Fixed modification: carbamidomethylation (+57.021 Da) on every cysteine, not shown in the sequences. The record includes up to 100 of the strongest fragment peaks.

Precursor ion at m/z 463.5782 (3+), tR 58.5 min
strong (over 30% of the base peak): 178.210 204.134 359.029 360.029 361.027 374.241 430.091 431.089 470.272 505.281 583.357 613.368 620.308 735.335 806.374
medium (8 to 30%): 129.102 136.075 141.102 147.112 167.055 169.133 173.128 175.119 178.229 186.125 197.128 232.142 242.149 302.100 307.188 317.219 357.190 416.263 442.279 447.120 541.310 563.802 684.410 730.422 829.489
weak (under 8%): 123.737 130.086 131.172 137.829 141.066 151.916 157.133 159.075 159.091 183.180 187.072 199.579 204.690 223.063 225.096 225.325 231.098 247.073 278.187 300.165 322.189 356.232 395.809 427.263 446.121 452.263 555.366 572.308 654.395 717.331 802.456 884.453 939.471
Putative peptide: K[+114.0429]GGILADDMGLGK
How sure: almost certain
Elemental formula: C58H101N17O20S
Bond coverage: 11 of 12
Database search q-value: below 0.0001
Assignments:
- 129.10: y1-H2O
- 130.09: y1-NH3
- 147.11: y1
- 186.13: y2-H2O
- 204.13: y2
- 300.17: b2
- 302.10: internal ADD
- 317.22: y3
- 356.23: y4-H2O
- 357.19: b3
- 374.24: y4
- 442.28: a4
- 452.26: b4-H2O
- 470.27: b4
- 505.28: y5
- 555.37: a5
- 583.36: b5
- 620.31: y6
- 654.40: b6
- 717.33: y7-H2O
- 735.34: y7
- 806.37: y8
- 884.45: b8

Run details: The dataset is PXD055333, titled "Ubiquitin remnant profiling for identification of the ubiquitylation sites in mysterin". The biological material was derived from Homo sapiens. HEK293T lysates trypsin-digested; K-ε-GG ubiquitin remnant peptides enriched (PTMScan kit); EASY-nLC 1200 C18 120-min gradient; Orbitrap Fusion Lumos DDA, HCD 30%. The digestion used trypsin. The measurements used Orbitrap Fusion Lumos as the mass spectrometer and HCD for fragmentation.